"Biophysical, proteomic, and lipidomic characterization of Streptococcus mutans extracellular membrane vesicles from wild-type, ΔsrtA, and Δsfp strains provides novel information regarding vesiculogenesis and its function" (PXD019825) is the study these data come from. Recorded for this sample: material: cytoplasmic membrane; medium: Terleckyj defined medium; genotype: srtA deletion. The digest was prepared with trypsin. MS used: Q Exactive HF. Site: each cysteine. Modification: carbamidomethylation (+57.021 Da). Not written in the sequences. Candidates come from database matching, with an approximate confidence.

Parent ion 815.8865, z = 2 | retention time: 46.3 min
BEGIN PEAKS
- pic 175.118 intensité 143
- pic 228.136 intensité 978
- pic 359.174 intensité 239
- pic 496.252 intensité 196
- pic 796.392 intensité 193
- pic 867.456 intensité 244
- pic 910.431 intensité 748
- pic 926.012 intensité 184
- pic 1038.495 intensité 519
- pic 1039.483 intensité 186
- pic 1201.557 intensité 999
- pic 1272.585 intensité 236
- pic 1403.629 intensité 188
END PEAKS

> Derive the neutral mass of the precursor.
Using (m/z − 1.00728) × 2, the mass is 1629.758 Da.

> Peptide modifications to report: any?
No.

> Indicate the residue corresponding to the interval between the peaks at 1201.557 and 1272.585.
Peak-to-peak difference 71.028; matches alanine (A), residue mass 71.037.

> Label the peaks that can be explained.
1201.557 y10; 228.136 b2; 910.431 y8; 1038.495 y9; 359.174 b3; 1272.585 y11; 496.252 y4; 796.392 y7; 1403.629 y12; 175.118 y1

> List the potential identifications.
#1 LNMAYQNSNVTYGR - very high

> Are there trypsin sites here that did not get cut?
It has none.